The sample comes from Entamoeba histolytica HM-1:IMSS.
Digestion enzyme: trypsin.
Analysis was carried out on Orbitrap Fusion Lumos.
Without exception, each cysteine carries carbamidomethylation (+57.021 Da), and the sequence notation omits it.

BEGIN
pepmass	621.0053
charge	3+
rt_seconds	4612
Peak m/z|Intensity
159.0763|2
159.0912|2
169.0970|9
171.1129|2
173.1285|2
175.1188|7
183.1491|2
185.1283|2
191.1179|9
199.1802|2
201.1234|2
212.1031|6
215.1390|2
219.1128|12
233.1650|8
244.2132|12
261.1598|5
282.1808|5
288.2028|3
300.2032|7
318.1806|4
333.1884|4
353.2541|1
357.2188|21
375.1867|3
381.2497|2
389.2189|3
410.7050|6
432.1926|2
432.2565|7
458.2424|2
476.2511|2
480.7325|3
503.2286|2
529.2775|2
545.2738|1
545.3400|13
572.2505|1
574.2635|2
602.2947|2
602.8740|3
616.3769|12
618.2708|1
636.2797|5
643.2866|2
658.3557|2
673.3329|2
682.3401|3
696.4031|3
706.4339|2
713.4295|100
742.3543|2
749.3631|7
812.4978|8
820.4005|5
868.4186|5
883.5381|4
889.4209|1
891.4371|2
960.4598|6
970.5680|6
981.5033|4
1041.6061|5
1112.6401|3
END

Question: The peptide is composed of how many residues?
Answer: It contains 19 residues.

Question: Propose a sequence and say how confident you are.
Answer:
  FAVASCIAASAVPALVSAR, high

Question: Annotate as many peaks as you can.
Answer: 159.0763 int. AS | 169.0970 int. PA | 171.1129 int. AV | 175.1188 y1 | 185.1283 int. IA | 191.1179 a2 | 219.1128 b2 | 282.1808 int. PAL | 318.1806 b3 | 333.1884 y3 | 357.2188 y7^2 | 381.2497 int. VPAL | 389.2189 b4 | 432.1926 int. ASCI | 432.2565 y4 | 458.2424 b5-H2O | 476.2511 b5 | 545.3400 y5 | 616.3769 y6 | 618.2708 b6-H2O | 636.2797 b6 | 696.4031 y7-NH3 | 713.4295 y7 | 749.3631 b7 | 812.4978 y8 | 820.4005 b8 | 883.5381 y9 | 891.4371 b9 | 960.4598 b10-H2O | 970.5680 y10 | 1041.6061 y11 | 1112.6401 y12

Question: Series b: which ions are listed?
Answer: b2, b3, b4, b5, b6, b7, b8 and b9.